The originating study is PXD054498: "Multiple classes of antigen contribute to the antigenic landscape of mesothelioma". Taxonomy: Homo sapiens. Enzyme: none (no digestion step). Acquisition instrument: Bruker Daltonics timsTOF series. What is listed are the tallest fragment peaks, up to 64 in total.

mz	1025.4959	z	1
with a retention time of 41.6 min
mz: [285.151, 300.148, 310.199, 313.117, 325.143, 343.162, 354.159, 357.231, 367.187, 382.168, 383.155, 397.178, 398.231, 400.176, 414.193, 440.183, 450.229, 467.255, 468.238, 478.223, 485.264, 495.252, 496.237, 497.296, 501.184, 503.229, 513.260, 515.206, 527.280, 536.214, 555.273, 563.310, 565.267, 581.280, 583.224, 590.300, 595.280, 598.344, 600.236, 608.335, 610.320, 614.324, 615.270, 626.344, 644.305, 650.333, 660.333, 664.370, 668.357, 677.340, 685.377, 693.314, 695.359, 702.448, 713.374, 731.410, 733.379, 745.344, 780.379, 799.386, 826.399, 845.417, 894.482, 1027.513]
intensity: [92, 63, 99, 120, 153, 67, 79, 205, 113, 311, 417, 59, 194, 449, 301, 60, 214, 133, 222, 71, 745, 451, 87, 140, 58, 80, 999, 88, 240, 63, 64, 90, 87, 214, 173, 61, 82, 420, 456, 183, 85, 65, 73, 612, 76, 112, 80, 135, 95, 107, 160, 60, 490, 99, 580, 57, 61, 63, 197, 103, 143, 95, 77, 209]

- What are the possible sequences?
  * EVNGLISMY, 99%

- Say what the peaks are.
  285.15 [internal NGL] | 313.12 [y2] | 343.16 [b3] | 382.17 [b4-H2O] | 383.16 [b4-NH3] | 398.23 [internal NGLI] | 400.18 [b4] | 485.26 [a5] | 495.25 [b5-H2O] | 496.24 [b5-NH3] | 513.26 [b5] | 598.34 [a6] | 608.34 [b6-H2O] | 626.34 [b6] | 685.38 [a7] | 695.36 [b7-H2O] | 713.37 [b7] | 826.40 [b8-H2O]

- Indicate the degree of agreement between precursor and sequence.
  The calculated m/z equals 1025.4972; accordingly, the error equals -1.3 ppm.

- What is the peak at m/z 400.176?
  The peak at m/z 400.176 is b4: the first 4 residues (EVNG), charge 1+.